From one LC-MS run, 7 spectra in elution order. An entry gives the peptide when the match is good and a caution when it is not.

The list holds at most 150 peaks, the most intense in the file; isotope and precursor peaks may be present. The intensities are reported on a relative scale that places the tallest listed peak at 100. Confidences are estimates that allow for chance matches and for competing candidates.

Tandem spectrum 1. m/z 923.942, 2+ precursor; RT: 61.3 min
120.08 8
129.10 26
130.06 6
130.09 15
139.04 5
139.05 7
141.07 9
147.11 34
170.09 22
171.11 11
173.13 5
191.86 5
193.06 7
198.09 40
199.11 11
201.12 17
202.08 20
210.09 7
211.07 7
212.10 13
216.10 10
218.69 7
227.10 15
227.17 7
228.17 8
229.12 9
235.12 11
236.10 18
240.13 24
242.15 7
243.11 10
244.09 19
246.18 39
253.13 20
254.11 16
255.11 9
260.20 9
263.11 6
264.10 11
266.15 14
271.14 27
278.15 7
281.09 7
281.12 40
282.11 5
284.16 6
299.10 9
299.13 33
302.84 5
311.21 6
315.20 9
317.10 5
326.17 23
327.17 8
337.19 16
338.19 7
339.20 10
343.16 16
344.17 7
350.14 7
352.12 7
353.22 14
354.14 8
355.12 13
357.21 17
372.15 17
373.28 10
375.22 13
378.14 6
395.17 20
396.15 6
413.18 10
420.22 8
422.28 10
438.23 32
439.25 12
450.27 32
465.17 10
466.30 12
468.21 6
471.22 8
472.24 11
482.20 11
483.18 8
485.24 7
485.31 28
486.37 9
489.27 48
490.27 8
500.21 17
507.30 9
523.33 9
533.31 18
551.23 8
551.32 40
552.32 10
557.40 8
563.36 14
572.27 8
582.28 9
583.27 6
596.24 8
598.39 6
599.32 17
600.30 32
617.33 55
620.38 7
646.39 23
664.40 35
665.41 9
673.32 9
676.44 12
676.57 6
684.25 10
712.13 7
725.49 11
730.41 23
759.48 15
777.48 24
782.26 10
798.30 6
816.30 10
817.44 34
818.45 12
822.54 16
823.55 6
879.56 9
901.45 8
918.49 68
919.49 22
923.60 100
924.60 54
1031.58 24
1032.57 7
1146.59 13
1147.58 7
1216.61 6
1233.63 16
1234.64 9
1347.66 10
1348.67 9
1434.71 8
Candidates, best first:
#1 [Delta:H(2)C(2)]-NGTNSNSDITSIQNEVK	probable, 90%
Fragment ions: 918.49 y8, 617.33 y5, 489.27 y4, 281.12 b3-H2O, 198.09 b2, 246.18 y2, 817.44 y7, 147.11 y1, 299.13 b3, 600.30 y5-NH3, 271.14 a3, 129.10 y1-H2O, 1031.58 y9, 730.41 y6, 170.09 a2, 919.49 y8 13C, 395.17 b4-H2O, 202.08 int(NS), 244.09 int(NE), 599.32 y5-H2O, 372.15 int(QNE), 357.21 y3-H2O, 500.21 b5, 201.12 int(SI), 343.16 int(NEV), 1233.63 y11, 130.09 y1-NH3, 1146.59 y10, 375.22 y3, 818.45 y7 13C, 482.20 b5-H2O, 472.24 y4-NH3, 816.30 b8, 413.18 b4, 243.11 int(QN), 1347.66 y12, 216.10 int(TN), 684.25 b7-NH3, 141.07 b1, 229.12 int(DI), 1348.67 y12 13C, 1234.64 y11 13C, 901.45 y8-NH3, 483.18 b5-NH3, 490.27 y4 13C, 471.22 int(QNEV), 596.24 b6-H2O, 354.14 int(QNE-H2O), 1434.71 y13, 228.17 y2-H2O, 242.15 int(IQ), 344.17 int(NEV) 13C, 798.30 b8-H2O, 396.15 b4-NH3, 1216.61 y11-NH3, 173.13 int(SI-CO), 282.11 b3-NH3

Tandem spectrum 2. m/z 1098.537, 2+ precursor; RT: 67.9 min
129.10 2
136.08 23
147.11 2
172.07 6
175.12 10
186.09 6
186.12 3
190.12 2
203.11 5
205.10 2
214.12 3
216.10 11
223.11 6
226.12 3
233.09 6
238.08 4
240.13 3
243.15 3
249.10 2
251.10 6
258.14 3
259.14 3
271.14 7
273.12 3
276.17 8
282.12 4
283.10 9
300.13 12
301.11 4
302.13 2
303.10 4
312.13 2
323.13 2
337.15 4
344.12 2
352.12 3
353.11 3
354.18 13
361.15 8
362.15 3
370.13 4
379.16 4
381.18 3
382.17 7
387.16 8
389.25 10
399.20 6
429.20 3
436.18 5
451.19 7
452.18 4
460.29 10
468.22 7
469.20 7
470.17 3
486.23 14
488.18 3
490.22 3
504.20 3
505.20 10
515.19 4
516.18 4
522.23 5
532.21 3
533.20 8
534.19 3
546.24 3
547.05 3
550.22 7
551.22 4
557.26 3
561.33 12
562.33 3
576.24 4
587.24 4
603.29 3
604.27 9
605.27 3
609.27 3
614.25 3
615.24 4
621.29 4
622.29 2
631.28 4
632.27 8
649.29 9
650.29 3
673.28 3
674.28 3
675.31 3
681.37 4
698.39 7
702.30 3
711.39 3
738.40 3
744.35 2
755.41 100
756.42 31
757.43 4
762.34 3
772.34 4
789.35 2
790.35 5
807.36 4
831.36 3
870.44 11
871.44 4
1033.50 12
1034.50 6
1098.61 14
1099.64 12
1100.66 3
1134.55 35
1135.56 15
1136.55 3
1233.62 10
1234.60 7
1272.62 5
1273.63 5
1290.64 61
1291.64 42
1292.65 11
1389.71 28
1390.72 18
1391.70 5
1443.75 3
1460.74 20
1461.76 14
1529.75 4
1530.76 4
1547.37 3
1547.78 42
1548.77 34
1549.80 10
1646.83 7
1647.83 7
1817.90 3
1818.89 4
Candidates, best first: unassigned

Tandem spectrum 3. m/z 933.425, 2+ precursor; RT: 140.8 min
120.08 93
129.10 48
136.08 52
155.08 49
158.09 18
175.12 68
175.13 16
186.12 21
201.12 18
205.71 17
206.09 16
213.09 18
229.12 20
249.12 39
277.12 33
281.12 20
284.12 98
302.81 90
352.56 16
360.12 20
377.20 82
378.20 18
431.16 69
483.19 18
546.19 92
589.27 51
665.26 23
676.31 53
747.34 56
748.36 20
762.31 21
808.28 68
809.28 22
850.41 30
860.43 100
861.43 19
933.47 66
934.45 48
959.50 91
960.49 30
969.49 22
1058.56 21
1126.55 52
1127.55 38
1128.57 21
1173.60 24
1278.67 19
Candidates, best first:
#1 [Delta:H(2)C(2)]-AGEM[Oxidation]DFDVVIASPDAMR	probable, 90%
Protein match: Large ribosomal subunit protein uL1 (rplA, B4EYV2) | Residues: 106-122
Fragment ions: 860.43 y8, 284.12 b3, 120.08 immonium F, 546.19 b5, 959.50 y9, 377.20 y3, 431.16 b4, 175.12 y1, 808.28 b7, 747.34 y7, 676.31 y6, 589.27 y5, 155.08 b2, 809.28 b7 13C, 1058.56 y10, 861.43 y8 13C, 213.09 int(PD), 158.09 y1-NH3, 378.20 y3 13C

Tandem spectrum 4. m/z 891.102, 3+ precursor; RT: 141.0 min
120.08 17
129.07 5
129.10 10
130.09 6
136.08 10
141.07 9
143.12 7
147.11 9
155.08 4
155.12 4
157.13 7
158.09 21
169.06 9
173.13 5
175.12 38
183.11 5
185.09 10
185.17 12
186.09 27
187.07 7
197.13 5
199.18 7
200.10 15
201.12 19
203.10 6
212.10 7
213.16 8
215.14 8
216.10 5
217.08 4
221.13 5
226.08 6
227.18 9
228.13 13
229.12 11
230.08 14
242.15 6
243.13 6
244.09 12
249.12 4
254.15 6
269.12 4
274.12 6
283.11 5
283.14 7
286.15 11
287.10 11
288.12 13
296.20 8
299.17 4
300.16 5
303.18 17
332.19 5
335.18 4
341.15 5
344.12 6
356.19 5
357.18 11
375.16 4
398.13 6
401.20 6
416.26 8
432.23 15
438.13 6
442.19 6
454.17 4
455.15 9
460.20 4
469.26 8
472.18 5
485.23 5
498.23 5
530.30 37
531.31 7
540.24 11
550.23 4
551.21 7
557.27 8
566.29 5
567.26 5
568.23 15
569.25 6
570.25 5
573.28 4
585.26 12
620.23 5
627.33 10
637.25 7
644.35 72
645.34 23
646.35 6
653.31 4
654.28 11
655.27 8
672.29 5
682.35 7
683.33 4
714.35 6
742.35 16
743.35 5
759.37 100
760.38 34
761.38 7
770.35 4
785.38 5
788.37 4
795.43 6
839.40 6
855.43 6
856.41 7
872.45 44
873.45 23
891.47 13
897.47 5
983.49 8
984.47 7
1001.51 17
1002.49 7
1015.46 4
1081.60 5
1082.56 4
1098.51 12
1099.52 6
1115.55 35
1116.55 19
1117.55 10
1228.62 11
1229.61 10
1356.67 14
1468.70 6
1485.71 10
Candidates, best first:
#1 NANDGISIAQTTEGALNEIN[Deamidated]NNLQR	possible, 50%
#2 NANDGISIAQTTEGALNEINN[Deamidated]NLQR	possible, 45%
Fragment ions for the leading candidate: 759.37 y6, 644.35 y5, 872.45 y7, 175.12 y1, 530.30 y4, 1115.55 y9, 760.38 y6 13C, 186.09 b2, 873.45 y7 13C, 158.09 a2, 1116.55 y9 13C, 201.12 int(IS), 1001.51 y8, 303.18 y2, 742.35 y6-NH3, 200.10 int(AQ), 568.23 b6-NH3, 230.08 int(ND), 1356.67 y12, 288.12 int(TEG), 228.13 int(LN), 1098.51 y9-NH3, 244.09 int(NE), 585.26 b6, 229.12 int(IN[Deamidated]), 286.15 y2-NH3, 654.28 b7-H2O, 1228.62 y10, 357.18 int(LNE), 287.10 int(NDG), 185.09 int(TT-H2O), 627.33 y5-NH3, 1485.71 y13, 1117.55 y9 13C2, 169.06 b2-NH3, 455.15 b5-NH3, 215.14 int(EI-CO), 983.49 y8-H2O, 655.27 b7-NH3, 416.26 y3, 984.47 b10, 856.41 b9, 761.38 y6 13C2, 187.07 int(EG), 531.31 y4 13C, 242.15 int(LQ), 203.10 int(TT), 839.40 b9-NH3, 1468.70 y13-NH3, 243.13 int(EI), 344.12 int(N[Deamidated]NN), 226.08 int(NE-H2O), 398.13 b4-NH3, 855.43 y7-NH3, 173.13 int(IS-CO), 283.11 b3-NH3, 785.38 b8, 183.11 int(IS-H2O), 216.10 int(NE-CO), 672.29 b7, 356.19 int(NLQ), 743.35 y6-NH3 13C, 129.07 int(GA), 472.18 b5, 460.20 int(QTTE), 299.17 int(ALN), 454.17 b5-H2O

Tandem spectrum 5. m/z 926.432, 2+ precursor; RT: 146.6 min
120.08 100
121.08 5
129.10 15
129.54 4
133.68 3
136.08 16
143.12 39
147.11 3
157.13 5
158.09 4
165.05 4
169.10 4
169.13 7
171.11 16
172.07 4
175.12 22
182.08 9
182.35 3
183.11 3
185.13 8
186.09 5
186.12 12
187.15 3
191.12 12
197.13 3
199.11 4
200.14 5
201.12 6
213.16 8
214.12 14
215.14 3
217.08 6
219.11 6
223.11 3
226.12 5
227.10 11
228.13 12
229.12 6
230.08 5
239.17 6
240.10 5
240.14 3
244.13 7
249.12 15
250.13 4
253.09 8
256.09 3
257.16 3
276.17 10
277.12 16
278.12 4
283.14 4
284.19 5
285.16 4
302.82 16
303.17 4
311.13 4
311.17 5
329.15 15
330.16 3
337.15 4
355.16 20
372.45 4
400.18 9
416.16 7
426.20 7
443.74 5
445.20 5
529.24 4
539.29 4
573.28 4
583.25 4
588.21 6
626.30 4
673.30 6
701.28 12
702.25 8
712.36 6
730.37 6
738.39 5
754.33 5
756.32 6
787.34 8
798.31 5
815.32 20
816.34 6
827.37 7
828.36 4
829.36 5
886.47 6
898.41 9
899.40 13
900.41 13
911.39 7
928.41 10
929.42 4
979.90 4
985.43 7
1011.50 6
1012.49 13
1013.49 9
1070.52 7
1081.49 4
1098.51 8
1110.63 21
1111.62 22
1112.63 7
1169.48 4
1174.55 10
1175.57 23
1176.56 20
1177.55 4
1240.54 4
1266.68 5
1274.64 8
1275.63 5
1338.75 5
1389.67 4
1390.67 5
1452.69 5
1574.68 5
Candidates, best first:
#1 GILNGDYDHLPEQAFY	likely, 75%
Fragment ions: 120.08 immonium F, 143.12 a2, 171.11 b2, 136.08 immonium Y, 329.15 y2, 182.08 y1, 400.18 y3, 1098.51 b10, 416.16 int(YDH), 985.43 b9, 827.37 b15-NH3++, 1070.52 a10, 426.20 int(PEQA), 121.08 immonium F 13C, 754.33 y6, 284.19 b3, 1452.69 b13, 285.16 int(LNG), 1081.49 b10-NH3, 529.24 int(YDHL)

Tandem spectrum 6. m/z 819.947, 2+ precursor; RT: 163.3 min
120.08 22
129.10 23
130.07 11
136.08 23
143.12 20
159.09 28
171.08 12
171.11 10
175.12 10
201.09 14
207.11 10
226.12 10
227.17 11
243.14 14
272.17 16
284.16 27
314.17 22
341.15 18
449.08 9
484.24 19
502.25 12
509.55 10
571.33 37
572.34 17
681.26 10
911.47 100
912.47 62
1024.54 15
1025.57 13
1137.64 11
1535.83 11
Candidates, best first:
#1 STLAELIPGADLWPR	probable, 90%
Protein match: Phosphoribosylformylglycinamidine synthase (purL, B4EZW3) | Residues: 1143-1157
Fragment ions: 911.47 y8, 912.47 y8 13C, 571.33 y4, 159.09 immonium W, 284.16 b3-H2O, 314.17 int(LAE), 484.24 b5-H2O, 341.15 int(PGAD), 572.34 y4 13C, 272.17 y2, 1024.54 y9, 201.09 int(AE), 243.14 int(EL), 502.25 b5, 171.08 b2-H2O, 1137.64 y10, 227.17 int(LI), 175.12 y1, 226.12 int(PGA)

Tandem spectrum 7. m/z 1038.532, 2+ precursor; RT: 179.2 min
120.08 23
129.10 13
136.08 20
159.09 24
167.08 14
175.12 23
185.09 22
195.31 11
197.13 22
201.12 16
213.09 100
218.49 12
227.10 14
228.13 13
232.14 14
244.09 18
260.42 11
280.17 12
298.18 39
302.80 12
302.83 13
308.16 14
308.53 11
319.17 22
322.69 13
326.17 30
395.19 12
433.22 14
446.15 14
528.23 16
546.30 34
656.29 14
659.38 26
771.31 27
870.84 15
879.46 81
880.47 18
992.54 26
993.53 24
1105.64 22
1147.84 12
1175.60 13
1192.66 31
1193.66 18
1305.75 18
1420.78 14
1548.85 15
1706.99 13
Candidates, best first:
#1 [Delta:H(2)C(2)]-EGISDQDLSLLGYILNSGR	probable, 90%
Protein match: GTPase Der (der, B4EZS9) | Residues: 302-320
Fragment ions: 213.09 b2, 879.46 y8, 298.18 a3, 546.30 y5, 1192.66 y11, 326.17 b3, 771.31 b7, 992.54 y9, 659.38 y6, 175.12 y1, 1105.64 y10, 185.09 a2, 319.17 y3, 136.08 immonium Y, 1305.75 y12, 244.09 int(DQ), 1193.66 y11 13C, 880.47 y8 13C, 201.12 int(IS), 528.23 b5, 1548.85 y14, 1420.78 y13, 308.16 b3-H2O, 446.15 int(SDQD), 433.22 y4, 232.14 y2, 656.29 b6, 228.13 int(LN), 395.19 b4-H2O

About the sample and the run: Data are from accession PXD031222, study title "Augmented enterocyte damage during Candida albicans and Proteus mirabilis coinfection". Species listed for the study: Candida albicans and Proteus mirabilis HI4320. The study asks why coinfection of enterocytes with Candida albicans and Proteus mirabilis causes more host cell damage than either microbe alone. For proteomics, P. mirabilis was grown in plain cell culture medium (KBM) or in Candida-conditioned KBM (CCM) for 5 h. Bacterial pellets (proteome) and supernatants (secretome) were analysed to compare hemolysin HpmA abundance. The sample: strain: HI4320; medium: KBM cell culture medium; treatment: none (unconditioned medium); time: 5 h. Proteins were proteolysed with trypsin. Measured on Q Exactive HF.